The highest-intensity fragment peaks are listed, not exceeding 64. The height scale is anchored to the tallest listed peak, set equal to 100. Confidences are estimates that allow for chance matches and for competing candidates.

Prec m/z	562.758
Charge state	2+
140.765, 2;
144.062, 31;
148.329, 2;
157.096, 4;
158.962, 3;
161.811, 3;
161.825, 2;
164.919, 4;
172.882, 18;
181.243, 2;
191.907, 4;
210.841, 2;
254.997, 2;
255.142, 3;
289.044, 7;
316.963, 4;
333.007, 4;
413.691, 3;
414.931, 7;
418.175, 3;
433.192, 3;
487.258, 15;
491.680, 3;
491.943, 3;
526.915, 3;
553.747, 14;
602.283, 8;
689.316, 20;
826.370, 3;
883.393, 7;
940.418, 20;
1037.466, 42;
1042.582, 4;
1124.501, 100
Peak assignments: 1124.501 parent, 1037.466 y11, 940.418 y10, 689.316 y7, 487.258 y5, 553.747 parent-H2O 2+, 602.283 y6, 883.393 y9, 157.096 a2, 413.691 y8 2+, 826.370 y8, 418.175 b5-H2O, 433.192 y9-H2O 2+, 255.142 y2-NH3
Assignment: SPGGHSDGASPR (firm)
Modified residues: none; Monoisotopic mass: 1123.5006 Da; Matched intensity: 69%; Bonds covered: 7 of 11; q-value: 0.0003; Protein: Tensin-2 (TNS2, Q63HR2); Protein's organism: Homo sapiens; Residues whose order the peaks leave open: G8-R12

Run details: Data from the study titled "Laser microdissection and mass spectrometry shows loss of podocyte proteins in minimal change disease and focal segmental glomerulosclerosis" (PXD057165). Organism(s): Homo sapiens. Observational proteomic study comparing podocyte proteins in laser-microdissected glomeruli from kidney biopsies of adults with minimal change disease and primary focal segmental glomerulosclerosis against membranous nephropathy (proteinuric control) and time-zero kidney transplant biopsies (nonproteinuric control). Each case was processed and analysed separately by label-free LC-MS/MS. Digestion enzyme: trypsin. Mass spectrometer: Q Exactive.